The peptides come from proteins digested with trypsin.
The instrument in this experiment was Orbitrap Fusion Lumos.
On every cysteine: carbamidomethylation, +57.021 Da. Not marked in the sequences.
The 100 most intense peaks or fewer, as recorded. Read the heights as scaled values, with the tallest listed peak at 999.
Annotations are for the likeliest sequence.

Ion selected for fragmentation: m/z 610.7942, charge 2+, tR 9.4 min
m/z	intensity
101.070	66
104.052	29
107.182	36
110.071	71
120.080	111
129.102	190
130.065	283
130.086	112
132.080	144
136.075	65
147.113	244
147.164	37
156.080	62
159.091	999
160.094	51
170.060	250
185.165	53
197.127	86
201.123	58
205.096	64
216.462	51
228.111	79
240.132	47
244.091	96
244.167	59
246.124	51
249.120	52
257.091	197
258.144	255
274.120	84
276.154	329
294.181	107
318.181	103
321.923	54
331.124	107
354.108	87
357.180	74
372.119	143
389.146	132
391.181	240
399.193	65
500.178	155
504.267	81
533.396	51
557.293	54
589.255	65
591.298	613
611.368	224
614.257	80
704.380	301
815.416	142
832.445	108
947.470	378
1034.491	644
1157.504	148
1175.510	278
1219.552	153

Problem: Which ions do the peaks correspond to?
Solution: 101.070 imm. Q | 129.102 y1-H2O | 130.086 y1-NH3 | 147.113 y1 | 159.091 imm. W | 160.094 imm. W+i | 201.123 LS internal | 244.091 DQ internal | 246.124 a2 | 258.144 y2-H2O | 274.120 b2 | 276.154 y2 | 331.124 SDQ internal | 389.146 b3 | 391.181 y3 | 500.178 b4-NH3 | 504.267 y4 | 591.298 y5 | 704.380 y6 | 815.416 y7-NH3 | 832.445 y7 | 947.470 y8 | 1034.491 y9

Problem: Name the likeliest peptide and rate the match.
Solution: WSDQLSLDEK [99%]

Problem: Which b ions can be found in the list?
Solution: b2 and b3.

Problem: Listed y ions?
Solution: y1, y2, y3, y4, y5, y6, y7, y8 and y9.